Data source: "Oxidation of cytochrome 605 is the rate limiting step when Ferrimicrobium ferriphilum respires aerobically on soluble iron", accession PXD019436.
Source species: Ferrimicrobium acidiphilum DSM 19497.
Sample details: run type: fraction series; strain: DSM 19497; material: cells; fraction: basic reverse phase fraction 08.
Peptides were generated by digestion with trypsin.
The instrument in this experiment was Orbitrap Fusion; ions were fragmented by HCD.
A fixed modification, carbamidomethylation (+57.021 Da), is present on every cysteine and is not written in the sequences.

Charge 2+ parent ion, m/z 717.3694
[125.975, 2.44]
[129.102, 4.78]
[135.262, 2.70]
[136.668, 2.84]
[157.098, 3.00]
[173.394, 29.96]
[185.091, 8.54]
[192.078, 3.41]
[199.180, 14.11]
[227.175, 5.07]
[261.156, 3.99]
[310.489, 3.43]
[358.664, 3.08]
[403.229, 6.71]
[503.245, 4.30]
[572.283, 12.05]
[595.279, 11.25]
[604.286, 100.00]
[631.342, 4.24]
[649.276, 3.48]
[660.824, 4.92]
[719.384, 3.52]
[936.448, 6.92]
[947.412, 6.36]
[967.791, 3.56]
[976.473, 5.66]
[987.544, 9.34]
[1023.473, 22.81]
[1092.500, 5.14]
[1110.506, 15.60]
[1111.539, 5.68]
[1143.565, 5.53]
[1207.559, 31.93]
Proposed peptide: LLPSSGTM(ox)EVAANK (prob. 99%)
Mods: oxidation on M8 | Molecular formula: C60H104N16O22S | Monoisotopic mass: 1432.7232 Da | Precursor error: +0.7 ppm | Backbone bonds with an ion: 8 of 13 | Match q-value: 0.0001 | Measured neutral mass: 1432.724 Da | Order not fixed by the main ion series: G6-M8, E9-V10, N13-K14
Explained peaks:
| m/z | ion |
|---|---|
| 261.156 | y2 |
| 403.229 | y4 |
| 631.342 | y6 |
| 936.448 | y9 |
| 1023.473 | y10 |
| 1110.506 | y11 |
| 1207.559 | y12 |
| 604.286 | y12^2 |
| 660.824 | y13^2 |
| 227.175 | b2 |
| 129.102 | y1-18 |
| 1092.500 | y11-18 |
| 1143.565 | y12-64 |
| 572.283 | y12-64^2 |
| 595.279 | y12-18^2 |
| 199.180 | a2 |
| 157.098 | int. PS-28 |
| 185.091 | int. PS |